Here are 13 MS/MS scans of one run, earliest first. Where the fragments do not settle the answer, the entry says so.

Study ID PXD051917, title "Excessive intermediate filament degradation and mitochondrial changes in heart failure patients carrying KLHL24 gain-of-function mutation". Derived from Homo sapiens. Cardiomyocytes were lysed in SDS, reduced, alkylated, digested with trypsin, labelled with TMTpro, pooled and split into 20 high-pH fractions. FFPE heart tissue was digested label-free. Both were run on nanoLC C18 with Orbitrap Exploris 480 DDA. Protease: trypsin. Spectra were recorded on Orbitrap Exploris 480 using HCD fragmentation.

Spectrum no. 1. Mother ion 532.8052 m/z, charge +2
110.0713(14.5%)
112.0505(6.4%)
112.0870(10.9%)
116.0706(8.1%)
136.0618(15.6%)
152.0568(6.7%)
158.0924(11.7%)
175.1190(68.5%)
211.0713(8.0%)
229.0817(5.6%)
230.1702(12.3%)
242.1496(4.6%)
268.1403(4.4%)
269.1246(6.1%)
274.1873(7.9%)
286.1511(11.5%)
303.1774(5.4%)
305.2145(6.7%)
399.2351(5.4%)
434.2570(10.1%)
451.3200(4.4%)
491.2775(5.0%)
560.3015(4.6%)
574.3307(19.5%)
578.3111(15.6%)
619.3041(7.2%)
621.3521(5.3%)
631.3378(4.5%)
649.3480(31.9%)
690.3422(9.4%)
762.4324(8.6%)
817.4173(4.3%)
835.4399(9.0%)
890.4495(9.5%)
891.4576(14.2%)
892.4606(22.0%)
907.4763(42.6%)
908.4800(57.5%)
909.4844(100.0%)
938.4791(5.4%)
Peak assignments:
175.1190: y1
303.1774: y2
574.3307: y5
491.2775: b2
578.3111: b3
649.3480: b4
762.4324: b5
158.0924: y1-NH3
286.1511: y2-NH3
399.2351: y3-NH3
560.3015: b3-H2O
631.3378: b4-H2O
621.3521: a4
112.0870: imm(R-NH3)
305.2145: intact tag
Proposed sequence: (tmtpro)-GESALQR
How sure: very high
Explained intensity: 35%
Species: Homo sapiens

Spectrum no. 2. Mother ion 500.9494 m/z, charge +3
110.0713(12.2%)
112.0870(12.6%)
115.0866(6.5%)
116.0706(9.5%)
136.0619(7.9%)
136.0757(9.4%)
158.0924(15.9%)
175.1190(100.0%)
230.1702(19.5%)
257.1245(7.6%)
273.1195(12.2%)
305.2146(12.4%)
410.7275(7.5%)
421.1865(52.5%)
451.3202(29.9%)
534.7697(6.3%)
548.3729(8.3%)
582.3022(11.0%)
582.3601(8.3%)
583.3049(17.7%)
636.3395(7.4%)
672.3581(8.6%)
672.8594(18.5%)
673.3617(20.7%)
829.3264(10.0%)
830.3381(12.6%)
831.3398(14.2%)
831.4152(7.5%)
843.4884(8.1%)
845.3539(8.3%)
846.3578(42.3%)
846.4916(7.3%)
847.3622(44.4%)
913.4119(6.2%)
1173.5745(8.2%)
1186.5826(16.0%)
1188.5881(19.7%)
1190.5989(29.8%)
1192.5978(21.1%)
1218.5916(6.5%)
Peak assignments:
451.3202: y1
582.3601: y2
831.4152: b4-NH3
112.0870: imm(R-NH3)
305.2146: intact tag
Proposed sequence: (tmtpro)-REEEAMK(tmtpro)
How sure: high
Explained intensity: 10%
Species: Homo sapiens

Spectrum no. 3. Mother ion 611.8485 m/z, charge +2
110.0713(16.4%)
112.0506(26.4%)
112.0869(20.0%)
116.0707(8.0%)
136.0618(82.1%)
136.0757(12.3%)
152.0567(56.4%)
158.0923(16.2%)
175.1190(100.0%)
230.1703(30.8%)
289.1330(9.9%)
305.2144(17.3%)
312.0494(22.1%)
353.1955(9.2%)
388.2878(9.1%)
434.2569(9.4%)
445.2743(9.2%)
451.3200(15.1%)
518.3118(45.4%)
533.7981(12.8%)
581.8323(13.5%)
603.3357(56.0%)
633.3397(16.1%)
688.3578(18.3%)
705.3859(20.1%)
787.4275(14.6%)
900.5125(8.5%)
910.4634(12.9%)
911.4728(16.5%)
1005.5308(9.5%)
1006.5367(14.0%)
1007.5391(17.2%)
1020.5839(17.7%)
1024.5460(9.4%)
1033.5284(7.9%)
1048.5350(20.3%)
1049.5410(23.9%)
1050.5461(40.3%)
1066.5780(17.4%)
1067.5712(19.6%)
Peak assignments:
175.1190: y1
518.3118: y4
633.3397: y5
434.2569: b1
705.3859: b3
158.0923: y1-NH3
289.1330: y2-NH3
688.3578: b3-NH3
787.4275: b4-NH3
900.5125: b5-NH3
603.3357: precursor-NH3++
112.0869: imm(R-NH3)
305.2144: intact tag
Proposed sequence: (tmtpro)-ERDVIMR
How sure: very high
Explained intensity: 39%

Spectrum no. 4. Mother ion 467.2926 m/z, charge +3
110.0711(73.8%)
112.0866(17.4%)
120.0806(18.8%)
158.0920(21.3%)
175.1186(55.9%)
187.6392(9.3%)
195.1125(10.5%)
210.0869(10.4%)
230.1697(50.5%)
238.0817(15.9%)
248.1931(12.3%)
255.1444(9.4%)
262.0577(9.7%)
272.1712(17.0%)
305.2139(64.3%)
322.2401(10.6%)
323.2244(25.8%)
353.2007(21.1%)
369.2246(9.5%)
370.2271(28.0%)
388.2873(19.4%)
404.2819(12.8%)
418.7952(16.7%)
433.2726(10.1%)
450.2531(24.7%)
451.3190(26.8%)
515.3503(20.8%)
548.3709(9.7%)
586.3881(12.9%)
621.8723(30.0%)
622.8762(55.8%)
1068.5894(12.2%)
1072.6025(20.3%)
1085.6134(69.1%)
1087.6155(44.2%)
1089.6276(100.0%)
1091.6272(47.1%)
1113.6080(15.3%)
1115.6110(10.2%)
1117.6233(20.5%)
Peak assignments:
175.1186: y1
404.2819: b1
418.7952: b2++
158.0920: y1-NH3
112.0866: imm(R-NH3)
120.0806: imm(F)
305.2139: intact tag
Proposed sequence: (tmtpro)-VK(tmtpro)FQGGR
How sure: high
Explained intensity: 19%
Species: Homo sapiens

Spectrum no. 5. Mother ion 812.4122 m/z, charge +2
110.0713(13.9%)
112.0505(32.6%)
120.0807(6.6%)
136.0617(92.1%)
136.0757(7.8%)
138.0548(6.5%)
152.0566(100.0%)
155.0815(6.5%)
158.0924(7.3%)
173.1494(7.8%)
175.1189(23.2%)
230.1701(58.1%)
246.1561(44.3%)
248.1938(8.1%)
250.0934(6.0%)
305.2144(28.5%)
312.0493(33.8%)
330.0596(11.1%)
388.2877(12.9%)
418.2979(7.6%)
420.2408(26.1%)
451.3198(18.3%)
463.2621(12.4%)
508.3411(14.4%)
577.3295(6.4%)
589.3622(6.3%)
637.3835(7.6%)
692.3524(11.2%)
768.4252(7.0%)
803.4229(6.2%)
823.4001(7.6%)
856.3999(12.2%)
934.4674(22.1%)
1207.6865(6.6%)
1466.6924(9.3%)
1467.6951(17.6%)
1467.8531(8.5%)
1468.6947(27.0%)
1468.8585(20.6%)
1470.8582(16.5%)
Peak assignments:
451.3198: y1
508.3411: y2
637.3835: y3
768.4252: y4
420.2408: b1
856.3999: b5
136.0757: imm(Y)
305.2144: intact tag
Proposed sequence: (tmtpro)-DYSGEMEGK(tmtpro)
How sure: high
Explained intensity: 16%
Species: Homo sapiens

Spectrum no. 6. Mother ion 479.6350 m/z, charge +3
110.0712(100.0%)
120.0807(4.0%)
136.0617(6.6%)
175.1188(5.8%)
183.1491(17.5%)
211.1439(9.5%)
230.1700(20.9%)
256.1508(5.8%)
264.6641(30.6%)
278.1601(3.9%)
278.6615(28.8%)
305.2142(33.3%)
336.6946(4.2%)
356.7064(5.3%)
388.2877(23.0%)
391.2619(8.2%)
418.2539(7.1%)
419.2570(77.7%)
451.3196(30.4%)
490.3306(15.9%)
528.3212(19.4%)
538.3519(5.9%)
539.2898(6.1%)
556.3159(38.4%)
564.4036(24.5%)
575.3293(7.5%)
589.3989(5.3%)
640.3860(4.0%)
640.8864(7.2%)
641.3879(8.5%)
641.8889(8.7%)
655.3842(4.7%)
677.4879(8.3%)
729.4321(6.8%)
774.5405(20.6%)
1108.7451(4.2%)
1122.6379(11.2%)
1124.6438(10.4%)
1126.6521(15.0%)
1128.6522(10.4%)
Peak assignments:
451.3196: y1
575.3293: b2-NH3
336.6946: b3-NH3++
305.2142: intact tag
Proposed sequence: (tmtpro)-MRPPVTK(tmtpro)
How sure: low

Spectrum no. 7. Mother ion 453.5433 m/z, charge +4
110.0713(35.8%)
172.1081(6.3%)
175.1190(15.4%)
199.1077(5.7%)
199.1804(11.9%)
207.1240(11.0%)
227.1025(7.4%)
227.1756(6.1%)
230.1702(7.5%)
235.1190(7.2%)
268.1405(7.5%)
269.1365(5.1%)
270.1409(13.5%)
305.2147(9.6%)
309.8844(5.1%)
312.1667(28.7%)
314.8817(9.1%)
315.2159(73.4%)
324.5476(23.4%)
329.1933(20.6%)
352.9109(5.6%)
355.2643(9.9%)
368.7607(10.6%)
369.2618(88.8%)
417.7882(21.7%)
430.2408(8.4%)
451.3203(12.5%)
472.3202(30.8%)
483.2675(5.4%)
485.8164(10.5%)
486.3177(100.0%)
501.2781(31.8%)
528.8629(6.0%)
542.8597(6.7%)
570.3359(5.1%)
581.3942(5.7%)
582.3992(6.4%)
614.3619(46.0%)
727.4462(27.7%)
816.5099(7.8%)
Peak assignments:
175.1190: y1
329.1933: y3
430.2408: y4
501.2781: y5
614.3619: y6
727.4462: y7
369.2618: b1++
417.7882: b2++
486.3177: b3++
324.5476: b3+++
542.8597: b4++
312.1667: y3-NH3
483.2675: y5-H2O
199.1077: internal TP
199.1804: internal II-CO
207.1240: internal PH-CO
227.1756: internal II
235.1190: internal PH
110.0713: imm(H)
305.2147: intact tag
Proposed sequence: (tmtpro)-K(tmtpro)PHIIIATPGR
How sure: very high
Explained intensity: 68%
Species: Homo sapiens

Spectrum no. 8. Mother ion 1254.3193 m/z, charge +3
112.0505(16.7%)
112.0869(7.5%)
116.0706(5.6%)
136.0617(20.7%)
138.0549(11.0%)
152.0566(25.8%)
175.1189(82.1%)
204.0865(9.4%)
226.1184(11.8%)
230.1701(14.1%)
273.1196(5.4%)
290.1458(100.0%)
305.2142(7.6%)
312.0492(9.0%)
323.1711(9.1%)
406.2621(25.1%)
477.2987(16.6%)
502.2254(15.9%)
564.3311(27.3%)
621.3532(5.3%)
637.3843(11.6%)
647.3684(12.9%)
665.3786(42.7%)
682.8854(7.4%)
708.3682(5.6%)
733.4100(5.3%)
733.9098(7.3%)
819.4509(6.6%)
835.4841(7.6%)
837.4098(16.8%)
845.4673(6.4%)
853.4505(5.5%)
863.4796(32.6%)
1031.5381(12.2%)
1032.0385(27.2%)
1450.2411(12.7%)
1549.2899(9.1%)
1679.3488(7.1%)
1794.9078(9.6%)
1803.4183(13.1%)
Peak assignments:
175.1189: y1
290.1458: y2
502.2254: y4
682.8854: y12++
733.4100: y13++
1031.5381: y19++
406.2621: b1
477.2987: b2
564.3311: b3
665.3786: b4
863.4796: b6
273.1196: y2-NH3
853.4505: y7-NH3
647.3684: b4-H2O
845.4673: b6-H2O
637.3843: a4
835.4841: a6
226.1184: internal PQ
323.1711: internal PPQ
112.0869: imm(R-NH3)
305.2142: intact tag
733.9098: y13++ isotope
1032.0385: y19++ isotope
Proposed sequence: (tmtpro)-TASTPTPPQTGGGLEPQANGETPQVAVIVRPDDR
How sure: high
Explained intensity: 71%
Species: Homo sapiens

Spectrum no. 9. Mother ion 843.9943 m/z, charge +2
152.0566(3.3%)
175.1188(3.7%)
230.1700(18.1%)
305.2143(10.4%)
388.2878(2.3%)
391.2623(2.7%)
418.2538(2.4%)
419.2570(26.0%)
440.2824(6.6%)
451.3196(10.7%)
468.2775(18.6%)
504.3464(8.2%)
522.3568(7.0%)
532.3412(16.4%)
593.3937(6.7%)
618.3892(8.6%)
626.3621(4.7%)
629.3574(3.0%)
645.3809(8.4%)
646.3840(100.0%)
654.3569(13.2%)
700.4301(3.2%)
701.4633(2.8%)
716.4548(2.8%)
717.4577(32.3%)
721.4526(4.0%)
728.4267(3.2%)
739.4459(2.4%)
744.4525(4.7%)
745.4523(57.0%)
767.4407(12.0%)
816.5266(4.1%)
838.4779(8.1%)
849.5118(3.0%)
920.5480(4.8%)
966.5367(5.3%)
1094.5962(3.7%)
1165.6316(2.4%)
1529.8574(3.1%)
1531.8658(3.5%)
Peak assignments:
451.3196: y1
522.3568: y2
593.3937: y3
721.4526: y4
849.5118: y5
920.5480: y6
468.2775: b1
654.3569: b2
767.4407: b3
838.4779: b4
966.5367: b5
1094.5962: b6
1165.6316: b7
504.3464: y2-H2O
440.2824: a1
626.3621: a2
739.4459: a3
305.2143: intact tag
Proposed sequence: (tmtpro)-YWLAQQAAK(tmtpro)
How sure: very high
Explained intensity: 30%
Species: Homo sapiens

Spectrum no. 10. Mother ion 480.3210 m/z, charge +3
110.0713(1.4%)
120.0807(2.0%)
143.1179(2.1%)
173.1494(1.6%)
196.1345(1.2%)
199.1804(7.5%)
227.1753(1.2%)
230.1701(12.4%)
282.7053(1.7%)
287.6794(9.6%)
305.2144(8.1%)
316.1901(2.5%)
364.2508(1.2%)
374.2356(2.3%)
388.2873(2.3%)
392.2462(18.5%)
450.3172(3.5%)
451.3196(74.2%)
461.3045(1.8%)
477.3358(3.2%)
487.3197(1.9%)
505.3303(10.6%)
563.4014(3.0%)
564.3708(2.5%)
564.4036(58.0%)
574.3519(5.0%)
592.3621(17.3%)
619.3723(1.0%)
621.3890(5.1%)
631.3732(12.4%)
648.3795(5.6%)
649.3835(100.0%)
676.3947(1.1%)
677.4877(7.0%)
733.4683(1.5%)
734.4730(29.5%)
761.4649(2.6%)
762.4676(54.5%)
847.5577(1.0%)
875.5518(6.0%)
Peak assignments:
451.3196: y1
564.4036: y2
282.7053: y2++
677.4877: y3
392.2462: b1
505.3303: b2
592.3621: b3
649.3835: b4
762.4676: b5
875.5518: b6
487.3197: b2-H2O
574.3519: b3-H2O
631.3732: b4-H2O
364.2508: a1
477.3358: a2
564.3708: a3
621.3890: a4
734.4730: a5
847.5577: a6
199.1804: internal LI-CO
227.1753: internal LI
305.2144: intact tag
Proposed sequence: (tmtpro)-SLSGLILK(tmtpro)
How sure: very high
Explained intensity: 88%

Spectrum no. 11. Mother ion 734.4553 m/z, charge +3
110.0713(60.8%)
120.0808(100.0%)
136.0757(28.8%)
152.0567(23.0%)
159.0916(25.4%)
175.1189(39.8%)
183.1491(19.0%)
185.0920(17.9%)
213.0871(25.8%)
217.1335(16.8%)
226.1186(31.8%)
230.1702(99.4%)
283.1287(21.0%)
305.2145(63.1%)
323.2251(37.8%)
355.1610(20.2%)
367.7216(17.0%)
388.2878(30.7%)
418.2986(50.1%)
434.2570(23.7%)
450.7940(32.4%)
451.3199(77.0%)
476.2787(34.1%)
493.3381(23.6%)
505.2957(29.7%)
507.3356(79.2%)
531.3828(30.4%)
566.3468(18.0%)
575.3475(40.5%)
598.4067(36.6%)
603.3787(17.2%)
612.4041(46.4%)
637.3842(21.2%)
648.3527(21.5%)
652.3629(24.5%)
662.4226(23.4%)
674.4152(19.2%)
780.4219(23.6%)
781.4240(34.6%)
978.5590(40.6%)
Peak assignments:
451.3199: y1
637.3842: y3
367.7216: y4++
978.5590: y6
450.7940: b2++
507.3356: b3++
612.4041: b5++
120.0808: imm(F)
136.0757: imm(Y)
305.2145: intact tag
Proposed sequence: (tmtpro)-YK(tmtpro)LPIPFPEGK(tmtpro)
How sure: very high
Explained intensity: 35%
Species: Homo sapiens

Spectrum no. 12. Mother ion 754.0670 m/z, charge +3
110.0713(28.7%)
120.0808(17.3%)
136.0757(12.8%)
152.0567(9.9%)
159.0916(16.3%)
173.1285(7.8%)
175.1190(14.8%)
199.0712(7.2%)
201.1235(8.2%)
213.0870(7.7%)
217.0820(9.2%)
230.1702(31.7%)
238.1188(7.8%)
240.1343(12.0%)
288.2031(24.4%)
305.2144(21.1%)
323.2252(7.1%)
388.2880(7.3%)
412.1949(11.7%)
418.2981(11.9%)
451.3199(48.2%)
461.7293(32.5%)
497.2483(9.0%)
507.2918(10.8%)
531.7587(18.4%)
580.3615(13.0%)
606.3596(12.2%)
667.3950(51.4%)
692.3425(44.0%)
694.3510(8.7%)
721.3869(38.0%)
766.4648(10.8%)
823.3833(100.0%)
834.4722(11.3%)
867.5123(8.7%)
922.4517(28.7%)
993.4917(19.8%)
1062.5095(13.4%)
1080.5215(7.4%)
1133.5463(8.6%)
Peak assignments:
451.3199: y1
580.3615: y2
667.3950: y3
766.4648: y4
867.5123: y5
692.3425: b3
823.3833: b4
922.4517: b5
993.4917: b6
1080.5215: b7
1062.5095: b7-H2O
1133.5463: b8-H2O
173.1285: internal TV-CO
199.0712: internal SE-H2O
201.1235: internal TV
217.0820: internal SE
305.2144: intact tag
Proposed sequence: (tmtpro)-EEEMVASALETVSEK(tmtpro)
How sure: very high
Explained intensity: 53%
Species: Homo sapiens

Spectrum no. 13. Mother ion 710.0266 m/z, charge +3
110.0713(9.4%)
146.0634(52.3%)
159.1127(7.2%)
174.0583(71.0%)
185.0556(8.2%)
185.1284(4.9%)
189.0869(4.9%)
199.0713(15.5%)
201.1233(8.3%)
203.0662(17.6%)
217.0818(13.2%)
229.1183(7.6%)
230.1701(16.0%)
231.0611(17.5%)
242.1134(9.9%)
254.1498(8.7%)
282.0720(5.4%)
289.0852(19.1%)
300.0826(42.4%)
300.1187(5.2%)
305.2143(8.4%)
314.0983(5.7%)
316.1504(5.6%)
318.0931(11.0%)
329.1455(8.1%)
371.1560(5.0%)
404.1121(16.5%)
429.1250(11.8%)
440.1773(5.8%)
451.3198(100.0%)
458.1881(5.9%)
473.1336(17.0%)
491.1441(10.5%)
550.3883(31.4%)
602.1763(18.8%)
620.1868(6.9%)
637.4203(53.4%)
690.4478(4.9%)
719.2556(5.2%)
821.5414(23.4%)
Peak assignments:
451.3198: y1
550.3883: y2
637.4203: y3
821.5414: y5
174.0583: b1
289.0852: b2
404.1121: b3
491.1441: b4
620.1868: b5
719.2556: b6
690.4478: y4-H2O
473.1336: b4-H2O
602.1763: b5-H2O
146.0634: a1
185.0556: internal DS-H2O
185.1284: internal LA
189.0869: internal ST
199.0713: internal SE-H2O
201.1233: internal SI
203.0662: internal DS
217.0818: internal SE
229.1183: internal EV
231.0611: internal DD
300.0826: internal DDS-H2O
316.1504: internal SEV
318.0931: internal DDS
305.2143: intact tag
Proposed sequence: (ac)-MDDSEVESTASILASVK(tmtpro)
How sure: very high
Explained intensity: 85%
Species: Homo sapiens